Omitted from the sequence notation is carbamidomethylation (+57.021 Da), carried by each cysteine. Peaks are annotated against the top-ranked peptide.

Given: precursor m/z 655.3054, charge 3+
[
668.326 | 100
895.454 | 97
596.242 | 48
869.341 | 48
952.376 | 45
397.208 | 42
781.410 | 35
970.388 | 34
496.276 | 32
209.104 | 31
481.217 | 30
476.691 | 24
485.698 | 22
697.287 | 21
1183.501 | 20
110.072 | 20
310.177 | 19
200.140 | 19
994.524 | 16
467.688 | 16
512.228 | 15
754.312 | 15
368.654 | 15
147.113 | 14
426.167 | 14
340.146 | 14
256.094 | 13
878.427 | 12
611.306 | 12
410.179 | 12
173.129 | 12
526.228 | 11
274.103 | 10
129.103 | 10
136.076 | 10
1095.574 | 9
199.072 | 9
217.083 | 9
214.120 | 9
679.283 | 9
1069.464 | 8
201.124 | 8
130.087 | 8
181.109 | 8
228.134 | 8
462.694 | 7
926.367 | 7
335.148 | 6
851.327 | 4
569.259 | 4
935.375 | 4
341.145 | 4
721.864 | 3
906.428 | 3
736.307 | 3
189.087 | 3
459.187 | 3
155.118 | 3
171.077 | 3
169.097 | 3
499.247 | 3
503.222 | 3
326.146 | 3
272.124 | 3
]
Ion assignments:
110.072 → immonium H
129.103 → y1-H2O+
130.087 → y1-NH3+
136.076 → immonium Y
147.113 → y1+
173.129 → internal TV-CO
181.109 → a2+
189.087 → internal DT-CO
199.072 → internal DT-H2O
200.140 → internal NI-CO
201.124 → internal TV
209.104 → b2+
214.120 → internal VN
217.083 → internal DT
228.134 → internal NI
256.094 → internal DTG-H2O
272.124 → internal GDV
274.103 → internal DTG
310.177 → y2+
335.148 → b4-H2O+
340.146 → b8-H2O++
368.654 → b9-H2O++
397.208 → y3+
410.179 → b5+
426.167 → b10-H2O++
476.691 → b11-H2O++
481.217 → b6+
485.698 → b11++
496.276 → y4+
526.228 → b12-H2O++
596.242 → b7+
611.306 → y5+
668.326 → y6+
679.283 → b8-H2O+
697.287 → b8+
736.307 → b9-H2O+
754.312 → b9+
781.410 → y7+
851.327 → b10-H2O+
869.341 → b10+
878.427 → y8-NH3+
895.454 → y8+
952.376 → b11-H2O+
970.388 → b11+
994.524 → y9+
1069.464 → b12+
1095.574 → y10+
1183.501 → b13+
Likeliest peptide: HAGSGADTGDTVNIGDVSYK 99%
Mods: none
Calculated mass: 1962.8919 Da
Precursor error: +1.3 ppm
Backbone bonds with an ion: 16 of 19
Residues whose order the peaks leave open: H1-A2, G3-G5

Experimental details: The sample material stems from Homo sapiens. Fragmented using HCD.